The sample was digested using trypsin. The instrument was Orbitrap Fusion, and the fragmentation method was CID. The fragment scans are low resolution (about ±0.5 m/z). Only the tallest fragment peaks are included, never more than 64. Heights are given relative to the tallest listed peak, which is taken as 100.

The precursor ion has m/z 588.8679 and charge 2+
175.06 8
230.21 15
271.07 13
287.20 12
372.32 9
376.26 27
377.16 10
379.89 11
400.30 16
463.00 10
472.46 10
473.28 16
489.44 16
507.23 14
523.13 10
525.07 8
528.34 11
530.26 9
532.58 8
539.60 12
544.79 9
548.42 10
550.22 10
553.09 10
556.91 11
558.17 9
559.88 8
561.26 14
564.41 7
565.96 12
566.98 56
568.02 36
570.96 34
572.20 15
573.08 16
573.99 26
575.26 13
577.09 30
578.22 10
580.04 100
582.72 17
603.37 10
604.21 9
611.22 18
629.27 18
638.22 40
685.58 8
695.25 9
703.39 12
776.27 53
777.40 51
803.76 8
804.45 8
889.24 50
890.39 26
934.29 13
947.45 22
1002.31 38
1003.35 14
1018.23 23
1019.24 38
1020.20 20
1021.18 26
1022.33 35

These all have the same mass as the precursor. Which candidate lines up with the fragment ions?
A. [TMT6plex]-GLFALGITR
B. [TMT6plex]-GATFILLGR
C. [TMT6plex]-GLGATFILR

Answer: C

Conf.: very high
Ion assignments: [(175.06, "y1"), (271.07, "y2-NH3"), (287.20, "b1"), (400.30, "b2"), (528.34, "b4"), (580.04, "p-H2O^2+"), (611.22, "b5-H2O"), (629.27, "b5"), (776.27, "b6"), (889.24, "b7"), (1002.31, "b8"), (1003.35, "b8 13C")]